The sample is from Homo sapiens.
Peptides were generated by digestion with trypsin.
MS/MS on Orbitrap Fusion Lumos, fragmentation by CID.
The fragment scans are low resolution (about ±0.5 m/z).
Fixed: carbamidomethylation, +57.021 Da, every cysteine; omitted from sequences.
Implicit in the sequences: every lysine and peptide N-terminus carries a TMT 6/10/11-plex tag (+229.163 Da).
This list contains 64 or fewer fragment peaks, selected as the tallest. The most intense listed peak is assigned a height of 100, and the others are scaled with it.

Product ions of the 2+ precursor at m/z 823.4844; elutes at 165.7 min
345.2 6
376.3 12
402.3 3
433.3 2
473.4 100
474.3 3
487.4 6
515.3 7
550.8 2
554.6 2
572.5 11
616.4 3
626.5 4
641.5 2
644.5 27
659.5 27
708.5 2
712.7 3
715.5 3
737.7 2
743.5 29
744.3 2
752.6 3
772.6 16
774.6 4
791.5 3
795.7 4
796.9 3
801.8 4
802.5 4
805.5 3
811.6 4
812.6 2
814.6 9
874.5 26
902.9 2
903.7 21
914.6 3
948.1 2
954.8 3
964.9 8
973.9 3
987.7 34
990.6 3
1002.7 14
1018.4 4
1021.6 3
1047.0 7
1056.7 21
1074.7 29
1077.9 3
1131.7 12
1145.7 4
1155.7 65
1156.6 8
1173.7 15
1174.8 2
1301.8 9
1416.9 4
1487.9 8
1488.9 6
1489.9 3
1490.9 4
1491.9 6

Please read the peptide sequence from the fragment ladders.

Precursor m/z 823.4844 at 2+ works out to 1644.954 Da neutral mass.

Stepping through the y ions from the C-terminus, beginning from water plus a proton (19.018):
y1 376.3: +357.3 = K(+229.16)
y2 473.4: +97.1 = P
y3 572.5: +99.1 = V
y4 659.5: +87.0 = S
y5 772.6: +113.1 = L/I
y6 903.7: +131.1 = M
y7 1002.7: +99.0 = V
y8 1131.7: +129.0 = E
y10 1301.8: +170.1 = a gap that could be A + V, or G + L/I
Gap between the last y ion and the whole peptide (MH+): 344.2 = D with the terminal +229.16

b-ion ladder, read starting at the N-terminus, from a single proton (1.007):
b1 345.2: +344.2 = D with the terminal +229.16
b2 402.3: +57.1 = G
b3 515.3: +113.0 = L/I
b4 644.5: +129.2 = E
b5 743.5: +99.0 = V
b6 874.5: +131.0 = M
b7 987.7: +113.2 = L/I
b8 1074.7: +87.0 = S
b9 1173.7: +99.0 = V
Beyond the last b ion, up to the whole peptide (MH+, less water): 454.3 = a gap that could be K(+229.16) + P

So the match is DGLEVMLSVPK, and its mass works out to 1644.953 Da. Note that the steps do not separate L from I.

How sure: 99%
Identified fragments: b1 (345.2), y1 (376.3), b2 (402.3), y2 (473.4), y2 isotope (474.3), a3 (487.4), b3 (515.3), y3 (572.5), a4 (616.4), b4-H2O (626.5), y4-H2O (641.5), b4 (644.5), y4 (659.5), a5 (715.5), b5 (743.5), b5 isotope (744.3), y5 (772.6), precursor-H2O 2+ (814.6), b6 (874.5), y6 (903.7), b7 (987.7), y7 (1002.7), b8-H2O (1056.7), b8 (1074.7), y8 (1131.7), a9 (1145.7), b9-H2O (1155.7), b9-H2O isotope (1156.6), b9 (1173.7), b9 isotope (1174.8), y10 (1301.8)